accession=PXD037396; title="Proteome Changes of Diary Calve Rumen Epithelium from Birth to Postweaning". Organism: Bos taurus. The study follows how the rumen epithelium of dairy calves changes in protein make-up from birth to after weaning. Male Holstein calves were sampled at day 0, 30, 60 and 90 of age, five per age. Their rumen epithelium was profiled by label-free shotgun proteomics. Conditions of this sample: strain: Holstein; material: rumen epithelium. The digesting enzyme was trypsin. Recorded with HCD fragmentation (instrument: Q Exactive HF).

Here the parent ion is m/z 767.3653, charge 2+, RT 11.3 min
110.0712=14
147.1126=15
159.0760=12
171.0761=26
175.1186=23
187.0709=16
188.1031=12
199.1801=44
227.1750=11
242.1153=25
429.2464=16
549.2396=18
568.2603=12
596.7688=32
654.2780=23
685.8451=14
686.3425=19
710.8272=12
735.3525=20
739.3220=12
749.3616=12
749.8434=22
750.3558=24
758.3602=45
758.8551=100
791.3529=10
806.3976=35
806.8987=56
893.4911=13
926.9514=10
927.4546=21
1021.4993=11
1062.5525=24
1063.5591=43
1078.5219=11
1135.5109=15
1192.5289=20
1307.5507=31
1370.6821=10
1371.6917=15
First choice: LLDGPSTDKDSEEK (probable)
Chemical formula: C63H104N16O28 | Monoisotopic mass: 1532.7206 Da | Error: -3.0 ppm | Share of listed intensity explained: 45% | Cleavages seen: 6 of 13 | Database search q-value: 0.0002 | Protein: Transcription elongation factor A protein 1 (TCEA1, Q29RL9) | Location: 76-89 | Organism: Bos taurus | Observed mass: 1532.716 Da
Matched peaks: y1 = 147.1126, a2 = 199.1801, b2 = 227.1750, internal GPS = 242.1153, y10++ = 568.2603, y11++ = 596.7688, y12++ = 654.2780, y13++ = 710.8272, y6 = 735.3525, prec-H2O++ = 758.3602, prec-NH3++ = 758.8551, y10 = 1135.5109, y11 = 1192.5289, y12 = 1307.5507